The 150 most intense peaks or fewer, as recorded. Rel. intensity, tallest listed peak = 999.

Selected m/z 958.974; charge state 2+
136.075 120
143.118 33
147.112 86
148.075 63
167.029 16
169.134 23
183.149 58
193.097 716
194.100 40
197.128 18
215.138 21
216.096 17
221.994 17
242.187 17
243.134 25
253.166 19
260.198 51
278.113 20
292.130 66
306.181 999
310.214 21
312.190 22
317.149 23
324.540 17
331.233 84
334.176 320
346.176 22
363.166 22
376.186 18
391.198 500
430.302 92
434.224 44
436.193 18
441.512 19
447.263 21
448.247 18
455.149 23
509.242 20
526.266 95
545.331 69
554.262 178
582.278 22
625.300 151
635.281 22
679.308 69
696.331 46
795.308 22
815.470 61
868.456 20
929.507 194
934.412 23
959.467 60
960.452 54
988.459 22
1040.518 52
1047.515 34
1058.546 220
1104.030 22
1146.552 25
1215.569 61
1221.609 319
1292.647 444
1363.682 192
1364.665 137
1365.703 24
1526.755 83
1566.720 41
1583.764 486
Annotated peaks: 147.112 [y1], 260.198 [y2], 331.233 [y3], 430.302 [y4], 545.331 [y5], 815.470 [y8], 929.507 [y9], 1058.546 [y10], 1221.609 [y11], 1292.647 [y12], 1363.682 [y13], 1526.755 [y14], 1583.764 [y15], 334.176 [b2], 391.198 [b3], 554.262 [b4], 625.300 [b5], 696.331 [b6], 242.187 [y2-H2O], 1566.720 [y15-NH3], 193.097 [a1], 306.181 [a2], 526.266 [a4], 292.130 [int GYA], 363.166 [int GYAA], 136.075 [immonium Y], 194.100 [a1 isotope]
Sequence: [+57.0215]-YLGYAAYENGNVDVAIK
ID confidence: 0.60
Other candidates: something unlisted, probability 0.40

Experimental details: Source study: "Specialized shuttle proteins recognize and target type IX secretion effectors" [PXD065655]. Species sampled: Flavobacterium johnsoniae. Conditions of this sample: strain: CJ1827 (streptomycin-resistant derivative of ATCC 17061); material: cell lysate; medium: Casitone Yeast Extract (CYE); extract: anti-GFP co-immunoprecipitation after DSSO cross-linking. Digestion of the proteins employed trypsin. Instrument of acquisition: Q Exactive Plus. Where isotope peaks gave a fragment's charge, it was converted to its singly charged m/z.